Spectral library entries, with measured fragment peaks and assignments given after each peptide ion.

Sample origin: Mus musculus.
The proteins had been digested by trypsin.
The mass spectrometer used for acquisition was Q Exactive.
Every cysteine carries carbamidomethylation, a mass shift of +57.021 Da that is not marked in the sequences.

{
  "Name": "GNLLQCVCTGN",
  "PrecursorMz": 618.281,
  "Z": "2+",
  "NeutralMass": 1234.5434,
  "peaks": [[101.071, 8, "immonium Q"], [120.081, 12], [127.050, 21], [133.043, 26, "immonium C(cam)"], [133.061, 70, "y1"], [136.076, 9], [155.045, 11, "b2-17"], [157.134, 13], [159.092, 5], [171.076, 14], [172.072, 100, "b2"], [173.056, 31, "y2-17"], [175.119, 11], [190.082, 14, "y2"], [199.181, 10], [216.113, 5], [232.112, 23, "int(CV-28)"], [234.091, 20, "int(CT-28)"], [240.134, 17], [244.093, 5], [257.161, 19, "a3"], [260.107, 21, "int(CV)"], [262.086, 25, "int(CT)"], [272.070, 12], [285.156, 55, "b3"], [289.097, 8, "int(QC)"], [291.130, 8, "y3"], [301.097, 5, "int(CTG-18)"], [319.107, 5, "int(CTG)"], [353.219, 8], [420.138, 9, "int(CVC)"], [442.525, 7], [451.161, 11, "y4"], [565.298, 11], [780.387, 9]]
}
Certainty: almost certain, 99%

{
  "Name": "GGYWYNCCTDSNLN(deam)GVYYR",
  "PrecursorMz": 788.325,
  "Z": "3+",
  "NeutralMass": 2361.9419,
  "peaks": [[119.049, 3], [130.065, 3], [132.077, 6], [132.081, 5], [133.043, 11, "immonium C(cam)"], [136.076, 100, "immonium Y"], [158.092, 5, "y1-17"], [159.092, 76, "immonium W"], [175.119, 20, "y1"], [178.065, 8], [200.140, 5], [202.083, 4, "int(SN)"], [233.092, 4], [272.125, 4, "int(N(deam)GV)"], [275.081, 11, "int(NC)"], [278.114, 12, "b3"], [299.139, 7], [321.156, 12, "y2-17"], [322.155, 11, "int(YW-28)"], [338.182, 9, "y2"], [347.135, 3], [350.150, 5, "int(YW)"], [436.198, 8, "a4"], [438.145, 5, "int(YNC)"], [442.454, 5], [464.193, 9, "b4"], [484.220, 3, "y3-17"], [501.247, 14, "y3"], [600.314, 5, "y4"], [657.336, 46, "y5"], [726.357, 5], [755.339, 7, "y6-17"], [772.363, 50, "y6"], [885.450, 9, "y7"], [1086.517, 4, "y9"]]
}
Certainty: almost certain, 99%